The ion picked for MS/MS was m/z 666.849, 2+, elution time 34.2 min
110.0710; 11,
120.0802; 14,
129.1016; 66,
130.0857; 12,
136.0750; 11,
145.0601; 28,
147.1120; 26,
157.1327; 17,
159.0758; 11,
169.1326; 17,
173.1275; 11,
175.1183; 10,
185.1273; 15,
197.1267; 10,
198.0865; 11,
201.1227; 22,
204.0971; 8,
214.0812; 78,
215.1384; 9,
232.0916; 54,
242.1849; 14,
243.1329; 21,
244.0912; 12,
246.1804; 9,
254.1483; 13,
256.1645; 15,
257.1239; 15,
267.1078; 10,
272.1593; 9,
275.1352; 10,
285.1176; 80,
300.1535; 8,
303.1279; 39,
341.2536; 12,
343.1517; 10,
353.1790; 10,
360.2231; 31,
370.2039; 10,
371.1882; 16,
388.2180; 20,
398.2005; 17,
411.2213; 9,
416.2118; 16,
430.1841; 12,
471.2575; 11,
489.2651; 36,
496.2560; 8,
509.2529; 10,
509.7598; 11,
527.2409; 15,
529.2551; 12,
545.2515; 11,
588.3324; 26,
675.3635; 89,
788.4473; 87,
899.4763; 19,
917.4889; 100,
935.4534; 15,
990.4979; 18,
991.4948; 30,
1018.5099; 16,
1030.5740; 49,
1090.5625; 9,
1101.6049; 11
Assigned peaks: {"129.1016": "y1-H2O", "130.0857": "y1-NH3", "145.0601": "b2", "147.1120": "y1", "157.1327": "int AL-CO", "159.0758": "int SA", "173.1275": "int LS-CO", "185.1273": "int AL", "201.1227": "int LS", "204.0971": "a3", "214.0812": "b3-H2O", "215.1384": "int LE-CO", "232.0916": "b3", "243.1329": "int LE", "244.0912": "int EN", "246.1804": "y2", "254.1483": "int SAL-H2O", "272.1593": "int SAL", "275.1352": "a4", "285.1176": "b4-H2O", "303.1279": "b4", "360.2231": "y3", "388.2180": "a5", "398.2005": "b5-H2O", "416.2118": "b5", "471.2575": "y4-H2O", "489.2651": "y4", "527.2409": "b6-H2O", "545.2515": "b6", "588.3324": "y5", "675.3635": "y6", "788.4473": "y7", "899.4763": "y8-H2O", "917.4889": "y8", "1030.5740": "y9", "1101.6049": "y10"}
Best candidate: SGSALELSVENVK
Confidence: secure
Protein: Protein phosphatase 1B (PPM1B, O75688) | Protein positions: 91-103 | Protein's organism: Homo sapiens

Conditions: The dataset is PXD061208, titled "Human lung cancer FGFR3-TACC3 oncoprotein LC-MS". The sample under study is from Homo sapiens. The sample: strain: A549; material: cell lysate immunoprecipitate; extract: anti-FLAG immunoprecipitation. Protease: trypsin. Mass spectrometer Orbitrap Exploris 480, fragmentation HCD.